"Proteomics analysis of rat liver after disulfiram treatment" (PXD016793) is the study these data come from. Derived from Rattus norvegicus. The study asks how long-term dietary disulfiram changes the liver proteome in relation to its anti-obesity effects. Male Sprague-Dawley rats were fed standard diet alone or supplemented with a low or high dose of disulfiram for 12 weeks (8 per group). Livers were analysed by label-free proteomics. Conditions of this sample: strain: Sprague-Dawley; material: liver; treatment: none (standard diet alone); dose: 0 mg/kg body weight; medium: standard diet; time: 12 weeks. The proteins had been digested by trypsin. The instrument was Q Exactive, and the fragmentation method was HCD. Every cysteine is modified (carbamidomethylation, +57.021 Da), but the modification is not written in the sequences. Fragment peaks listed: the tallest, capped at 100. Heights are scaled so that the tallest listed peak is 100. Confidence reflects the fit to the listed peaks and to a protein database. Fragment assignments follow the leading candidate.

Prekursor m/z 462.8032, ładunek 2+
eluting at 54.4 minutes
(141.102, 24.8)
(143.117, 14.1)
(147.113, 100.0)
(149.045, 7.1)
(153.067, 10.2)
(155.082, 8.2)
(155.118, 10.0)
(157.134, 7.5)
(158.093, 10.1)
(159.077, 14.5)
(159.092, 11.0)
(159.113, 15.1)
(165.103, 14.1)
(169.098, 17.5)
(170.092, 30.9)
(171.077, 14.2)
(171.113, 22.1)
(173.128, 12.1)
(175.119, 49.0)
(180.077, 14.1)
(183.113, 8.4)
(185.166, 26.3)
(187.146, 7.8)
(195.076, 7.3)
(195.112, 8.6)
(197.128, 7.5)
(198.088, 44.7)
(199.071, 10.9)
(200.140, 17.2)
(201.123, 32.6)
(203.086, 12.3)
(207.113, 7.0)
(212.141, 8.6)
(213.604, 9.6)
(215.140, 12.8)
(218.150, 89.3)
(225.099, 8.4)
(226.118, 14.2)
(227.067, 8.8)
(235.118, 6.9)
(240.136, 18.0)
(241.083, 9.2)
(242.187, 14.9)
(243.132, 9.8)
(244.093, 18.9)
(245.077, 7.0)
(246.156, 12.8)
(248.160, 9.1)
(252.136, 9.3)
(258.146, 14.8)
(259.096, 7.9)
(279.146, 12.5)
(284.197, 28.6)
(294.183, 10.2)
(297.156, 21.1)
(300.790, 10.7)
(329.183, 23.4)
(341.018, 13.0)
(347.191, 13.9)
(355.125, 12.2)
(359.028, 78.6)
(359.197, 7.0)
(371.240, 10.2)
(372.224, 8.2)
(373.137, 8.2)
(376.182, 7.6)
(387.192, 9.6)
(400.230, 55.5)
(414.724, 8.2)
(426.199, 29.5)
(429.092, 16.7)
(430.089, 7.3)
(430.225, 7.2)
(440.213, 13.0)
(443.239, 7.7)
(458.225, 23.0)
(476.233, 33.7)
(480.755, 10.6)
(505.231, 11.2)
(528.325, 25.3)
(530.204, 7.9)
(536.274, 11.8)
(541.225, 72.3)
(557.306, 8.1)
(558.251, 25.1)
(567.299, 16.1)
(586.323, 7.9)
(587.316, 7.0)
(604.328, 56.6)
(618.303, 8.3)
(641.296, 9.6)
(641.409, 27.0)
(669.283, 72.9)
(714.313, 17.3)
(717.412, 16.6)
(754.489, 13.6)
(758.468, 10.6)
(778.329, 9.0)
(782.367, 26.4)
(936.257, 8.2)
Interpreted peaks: 175.119 y1 +R, 246.156 y2 +A, 400.230 y4 +PG, 528.325 y5 +K, 641.409 y6 +L, 754.489 y7 +L, 171.113 b2 +GL, 284.197 b3 +L, 158.093 y1-17, 143.117 a2
Top candidate: GLLLKPGAR
P(correct): 90%
Runners-up: n/a
Mass error: +0.2 ppm
Bonds covered: 6 of 8
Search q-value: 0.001
Protein's organism: Rattus norvegicus
Precursor neutral mass: 923.592 Da